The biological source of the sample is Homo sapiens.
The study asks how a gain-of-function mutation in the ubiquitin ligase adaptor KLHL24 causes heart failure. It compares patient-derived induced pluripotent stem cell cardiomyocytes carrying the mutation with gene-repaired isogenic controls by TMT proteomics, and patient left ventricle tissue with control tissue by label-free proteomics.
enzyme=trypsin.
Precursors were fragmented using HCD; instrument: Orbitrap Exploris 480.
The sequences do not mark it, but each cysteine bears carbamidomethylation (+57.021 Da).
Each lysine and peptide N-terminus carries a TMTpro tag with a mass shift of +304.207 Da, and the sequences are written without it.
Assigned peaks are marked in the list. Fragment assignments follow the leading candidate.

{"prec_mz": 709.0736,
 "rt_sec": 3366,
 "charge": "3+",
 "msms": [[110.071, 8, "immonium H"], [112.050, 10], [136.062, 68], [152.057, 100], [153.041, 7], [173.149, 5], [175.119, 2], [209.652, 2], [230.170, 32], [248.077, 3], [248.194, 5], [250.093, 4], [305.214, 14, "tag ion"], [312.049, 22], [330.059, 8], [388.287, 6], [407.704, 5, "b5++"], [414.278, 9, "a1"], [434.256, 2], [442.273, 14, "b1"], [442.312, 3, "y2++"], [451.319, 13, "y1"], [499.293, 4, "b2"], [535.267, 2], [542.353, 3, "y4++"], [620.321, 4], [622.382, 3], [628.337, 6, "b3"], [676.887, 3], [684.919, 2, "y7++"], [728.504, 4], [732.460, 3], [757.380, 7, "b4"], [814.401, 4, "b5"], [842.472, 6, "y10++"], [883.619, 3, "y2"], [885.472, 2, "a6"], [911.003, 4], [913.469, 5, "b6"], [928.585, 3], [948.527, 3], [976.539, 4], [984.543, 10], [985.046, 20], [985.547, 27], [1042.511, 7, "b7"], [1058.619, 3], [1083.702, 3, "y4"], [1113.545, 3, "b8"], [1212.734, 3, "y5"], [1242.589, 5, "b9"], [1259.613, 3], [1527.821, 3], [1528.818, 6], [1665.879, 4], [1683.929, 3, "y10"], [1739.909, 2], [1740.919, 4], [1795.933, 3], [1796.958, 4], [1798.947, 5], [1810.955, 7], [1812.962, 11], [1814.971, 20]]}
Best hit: HGEEGVEAEKK
Certainty: 99%
Alternative assignments: none
PTMs: only the fixed ones
Molecular formula: C74[13C]21H156N18[15N]6O29
Calculated mass: 2124.1997 Da
Error: -0.3 ppm
Matched intensity: 23%
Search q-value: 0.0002
From protein: Damage-control phosphatase ARMT1 (ARMT1, Q9H993)
Position in protein: 47-57
Protein's organism: Homo sapiens
Order not fixed by the main ion series: none